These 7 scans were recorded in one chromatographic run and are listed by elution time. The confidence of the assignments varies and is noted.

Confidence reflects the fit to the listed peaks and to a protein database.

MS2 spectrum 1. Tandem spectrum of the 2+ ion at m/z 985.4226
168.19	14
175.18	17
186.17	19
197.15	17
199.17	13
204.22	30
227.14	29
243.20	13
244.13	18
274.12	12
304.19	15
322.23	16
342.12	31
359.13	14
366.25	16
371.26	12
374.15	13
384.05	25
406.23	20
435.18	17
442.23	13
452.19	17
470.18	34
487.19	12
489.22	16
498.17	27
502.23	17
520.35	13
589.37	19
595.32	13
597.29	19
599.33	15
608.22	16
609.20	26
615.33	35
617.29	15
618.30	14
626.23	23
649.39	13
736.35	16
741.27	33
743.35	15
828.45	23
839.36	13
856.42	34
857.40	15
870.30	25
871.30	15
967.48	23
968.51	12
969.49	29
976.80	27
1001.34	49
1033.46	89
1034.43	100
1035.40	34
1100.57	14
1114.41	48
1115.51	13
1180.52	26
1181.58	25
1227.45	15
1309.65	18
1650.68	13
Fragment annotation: 175.18 (y1) | 406.23 (y4) | 649.39 (y6) | 736.35 (y7) | 1034.43 (y10) | 1309.65 (y12) | 1650.68 (y15) | 1033.46 (b9) | 1035.40 (y10 isotope)
Call: ATFPEDQFPNSSQN[+0.9840]GACR 0.55 / ATFPEDQFPNSSQ[+0.9840]NGACR 0.40
Localization is not certain.

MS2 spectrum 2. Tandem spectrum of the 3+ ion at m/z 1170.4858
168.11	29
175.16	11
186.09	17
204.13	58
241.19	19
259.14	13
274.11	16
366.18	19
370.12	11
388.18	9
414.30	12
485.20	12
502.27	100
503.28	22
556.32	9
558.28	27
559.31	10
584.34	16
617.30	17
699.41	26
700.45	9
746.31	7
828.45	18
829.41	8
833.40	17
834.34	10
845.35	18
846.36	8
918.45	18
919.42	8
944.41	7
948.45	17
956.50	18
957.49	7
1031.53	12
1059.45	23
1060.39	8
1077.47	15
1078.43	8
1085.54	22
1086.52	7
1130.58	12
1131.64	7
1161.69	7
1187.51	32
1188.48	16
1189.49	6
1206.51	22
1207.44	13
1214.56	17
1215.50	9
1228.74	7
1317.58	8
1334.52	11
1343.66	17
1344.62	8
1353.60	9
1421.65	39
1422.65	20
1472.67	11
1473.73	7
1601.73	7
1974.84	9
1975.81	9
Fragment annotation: 175.16 (y1) | 502.27 (y4) | 617.30 (y5) | 746.31 (y6) | 833.40 (y7) | 948.45 (y8) | 1077.47 (y9) | 1206.51 (y10) | 1334.52 (y11) | 1421.65 (y12) | 414.30 (b4) | 584.34 (b6) | 699.41 (b7) | 828.45 (b8) | 956.50 (b9) | 1085.54 (b10) | 1214.56 (b11) | 1343.66 (b12) | 1472.67 (b13) | 1601.73 (b14) | 1974.84 (b17) | 388.18 (y3-NH3) | 485.20 (y4-NH3) | 1059.45 (y9-H2O) | 1317.58 (y11-NH3) | 186.09 (a2) | 503.28 (y4 isotope) | 700.45 (b7 isotope) | 829.41 (b8 isotope) | 834.34 (y7 isotope) | 957.49 (b9 isotope) | 1078.43 (y9 isotope) | 1086.52 (b10 isotope) | 1207.44 (y10 isotope) | 1215.50 (b11 isotope) | 1344.62 (b12 isotope) | 1422.65 (y12 isotope) | 1473.73 (b13 isotope) | 1975.81 (b17 isotope)
Call: RGSLGIDEQEEEEEEEDISQEEDSEDPTER isolated at M+1 0.98

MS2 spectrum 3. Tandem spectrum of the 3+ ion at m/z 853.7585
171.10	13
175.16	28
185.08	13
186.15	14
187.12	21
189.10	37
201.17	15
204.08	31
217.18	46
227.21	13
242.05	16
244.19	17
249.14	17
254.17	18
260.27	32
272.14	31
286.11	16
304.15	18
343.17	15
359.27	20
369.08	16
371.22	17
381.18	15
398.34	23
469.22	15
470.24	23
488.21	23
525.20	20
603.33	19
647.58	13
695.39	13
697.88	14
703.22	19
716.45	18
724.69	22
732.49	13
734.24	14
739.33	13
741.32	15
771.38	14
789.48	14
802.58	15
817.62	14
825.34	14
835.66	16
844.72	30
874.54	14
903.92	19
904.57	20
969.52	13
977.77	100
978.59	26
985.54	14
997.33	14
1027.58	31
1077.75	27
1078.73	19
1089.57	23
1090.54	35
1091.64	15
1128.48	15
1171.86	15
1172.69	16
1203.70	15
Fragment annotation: 175.16 (y1) | 304.15 (y2) | 217.18 (y3^2+) | 716.45 (y6) | 977.77 (y8) | 724.69 (y13^2+) | 171.10 (b2) | 734.24 (b14^2+) | 1128.48 (b21^2+) | 286.11 (y2-H2O) | 978.59 (y8 isotope)
Call: AVVMISCNRHTLAANFNPVSEER isolated at M+1 0.30

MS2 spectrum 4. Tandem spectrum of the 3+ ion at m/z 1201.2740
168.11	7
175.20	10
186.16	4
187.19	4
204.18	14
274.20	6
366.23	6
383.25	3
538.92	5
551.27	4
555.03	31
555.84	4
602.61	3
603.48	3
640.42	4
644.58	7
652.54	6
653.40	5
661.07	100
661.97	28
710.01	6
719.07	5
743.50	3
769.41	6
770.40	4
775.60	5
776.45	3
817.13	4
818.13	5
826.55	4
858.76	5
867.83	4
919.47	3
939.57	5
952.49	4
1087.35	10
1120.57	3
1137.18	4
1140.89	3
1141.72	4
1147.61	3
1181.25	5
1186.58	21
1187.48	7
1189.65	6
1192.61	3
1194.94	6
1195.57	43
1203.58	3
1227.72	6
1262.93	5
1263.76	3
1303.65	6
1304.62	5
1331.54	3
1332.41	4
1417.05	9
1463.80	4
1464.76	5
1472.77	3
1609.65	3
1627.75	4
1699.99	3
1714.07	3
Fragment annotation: 175.20 (y1) | 952.49 (y7) | 555.03 (y8^2+) | 661.07 (y10^2+) | 1262.93 (y22^2+) | 383.25 (b3) | 640.42 (b5) | 769.41 (b6) | 826.55 (b7) | 939.57 (b8) | 538.92 (b9^2+) | 1147.61 (b10) | 775.60 (b14^2+) | 1140.89 (b21^2+) | 1303.65 (y10-NH3) | 366.23 (b3-NH3) | 1186.58 (b11-H2O) | 1187.48 (b11-H2O isotope) | 1304.62 (y10-NH3 isotope)
Call: IIRQEEGLHAGTMLTTLTAQDPDRYMQQNIR isolated at M+2 0.40 / IIRQEEGLHAGTMLTTLTAQ[+0.9840]DPDRYMQQNIR isolated at M+1 0.40 / IIRQEEGLHAGTMLTTLTAQDPDRYMQQN[+0.9840]IR isolated at M+1 0.10 / IIRQEEGLHAGTMLTTLTAQDPDRYMQQ[+0.9840]NIR isolated at M+1 0.05
A deamidated peptide is hard to tell from a heavier isotope of the unmodified one.

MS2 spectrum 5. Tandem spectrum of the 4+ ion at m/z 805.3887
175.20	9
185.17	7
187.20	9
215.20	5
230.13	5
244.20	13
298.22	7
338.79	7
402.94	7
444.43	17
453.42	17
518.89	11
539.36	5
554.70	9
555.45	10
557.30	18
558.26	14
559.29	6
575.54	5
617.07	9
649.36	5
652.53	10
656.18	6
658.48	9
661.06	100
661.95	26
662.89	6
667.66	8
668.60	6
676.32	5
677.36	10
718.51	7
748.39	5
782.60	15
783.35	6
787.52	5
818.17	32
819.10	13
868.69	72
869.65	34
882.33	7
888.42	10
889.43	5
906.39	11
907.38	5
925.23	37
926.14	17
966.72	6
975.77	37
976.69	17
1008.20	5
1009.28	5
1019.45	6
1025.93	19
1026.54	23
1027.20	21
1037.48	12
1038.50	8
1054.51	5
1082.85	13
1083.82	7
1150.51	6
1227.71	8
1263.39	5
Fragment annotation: 175.20 (y1) | 658.48 (y5) | 554.70 (y8^2+) | 661.06 (y10^2+) | 718.51 (y11^2+) | 868.69 (y14^2+) | 925.23 (y15^2+) | 975.77 (y16^2+) | 1082.85 (y18^2+) | 1227.71 (y21^2+) | 1263.39 (y22^2+) | 888.42 (y23^3+) | 557.30 (b5) | 1054.51 (b10) | 539.36 (b5-H2O) | 676.32 (b6-H2O) | 677.36 (b6-NH3) | 748.39 (b7-NH3) | 906.39 (b9-NH3) | 1037.48 (b10-NH3) | 1150.51 (b11-NH3) | 230.13 (a2) | 1026.54 (y17^2+ or a10) | 907.38 (b9-NH3 isotope) | 1038.50 (b10-NH3 isotope)
Call: QEEGLHAGTMLTTLTAQ[+0.9840]DPDRYMQQNIR 0.40 / QEEGLHAGTMLTTLTAQDPDRYMQQNIR isolated at M+1 0.35

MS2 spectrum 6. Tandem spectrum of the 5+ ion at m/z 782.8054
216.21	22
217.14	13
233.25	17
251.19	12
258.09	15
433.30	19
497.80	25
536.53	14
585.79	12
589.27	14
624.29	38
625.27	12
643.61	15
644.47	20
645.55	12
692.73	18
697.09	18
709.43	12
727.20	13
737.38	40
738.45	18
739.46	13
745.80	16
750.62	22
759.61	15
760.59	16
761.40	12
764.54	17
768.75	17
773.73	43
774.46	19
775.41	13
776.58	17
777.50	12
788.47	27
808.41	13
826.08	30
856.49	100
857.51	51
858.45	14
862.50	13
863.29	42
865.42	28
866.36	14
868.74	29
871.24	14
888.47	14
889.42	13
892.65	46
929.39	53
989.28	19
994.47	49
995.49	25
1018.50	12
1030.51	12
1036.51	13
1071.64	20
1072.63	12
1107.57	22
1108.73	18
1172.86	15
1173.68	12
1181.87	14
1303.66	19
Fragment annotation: 644.47 (y6) | 759.61 (y7) | 856.49 (y8) | 1071.64 (y10) | 536.53 (y10^2+) | 643.61 (y12^2+) | 750.62 (y14^2+) | 871.24 (y16^2+) | 989.28 (y18^2+) | 1181.87 (y21^2+) | 826.08 (y22^3+) | 868.74 (y23^3+) | 251.19 (b2) | 624.29 (b5) | 737.38 (b6) | 865.42 (b7) | 433.30 (b7^2+) | 994.47 (b8) | 497.80 (b8^2+) | 1107.57 (b9) | 774.46 (b13^2+) | 233.25 (b2-H2O) | 1303.66 (b22-H2O^2+) | 625.27 (b5 isotope) | 738.45 (b6 isotope) | 857.51 (y8 isotope) | 866.36 (b7 isotope) | 995.49 (b8 isotope) | 1072.63 (y10 isotope) | 1108.73 (b9 isotope)
Call: LHDEEIQELQAQIQEQHVQIDVDVSKPDLTAALR isolated at M+1 0.80

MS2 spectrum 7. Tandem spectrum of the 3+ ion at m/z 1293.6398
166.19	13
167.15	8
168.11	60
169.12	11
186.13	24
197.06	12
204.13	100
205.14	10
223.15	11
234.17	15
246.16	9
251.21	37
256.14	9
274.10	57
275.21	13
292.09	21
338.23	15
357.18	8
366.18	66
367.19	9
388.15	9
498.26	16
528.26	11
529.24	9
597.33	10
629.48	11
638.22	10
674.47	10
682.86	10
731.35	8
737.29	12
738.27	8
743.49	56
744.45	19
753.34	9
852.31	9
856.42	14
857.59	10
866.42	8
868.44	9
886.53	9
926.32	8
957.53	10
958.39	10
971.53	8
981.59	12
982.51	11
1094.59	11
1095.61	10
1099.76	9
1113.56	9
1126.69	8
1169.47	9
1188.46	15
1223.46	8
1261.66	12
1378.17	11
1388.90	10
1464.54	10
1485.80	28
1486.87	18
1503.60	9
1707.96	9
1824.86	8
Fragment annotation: 246.16 (y2) | 743.49 (y7) | 856.42 (y8) | 957.53 (y9) | 1113.56 (y11) | 1388.90 (y13) | 1485.80 (y14) | 1824.86 (y17) | 251.21 (b2) | 338.23 (b3) | 638.22 (b6) | 737.29 (b7) | 866.42 (b8) | 981.59 (b9) | 1094.59 (b10) | 1503.60 (b13) | 357.18 (y3-H2O) | 528.26 (y5-NH3) | 629.48 (y6-NH3) | 223.15 (a2) | 744.45 (y7 isotope) | 1486.87 (y14 isotope)
Call: LHSQGDVEDIFFDSYSVNTHTPQFGVTLPTGIEVK isolated at M+1 0.95

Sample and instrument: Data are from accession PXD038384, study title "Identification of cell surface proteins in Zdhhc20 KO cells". The biological material was derived from Mus musculus. The sample: material: pancreatic cancer cells; genotype: wild type (parental); extract: cell surface biotinylation enrichment. The digesting enzyme was trypsin. Fragmentation by HCD; spectra measured on Orbitrap Fusion Lumos. MS2 resolution: low (0.5 m/z tolerance).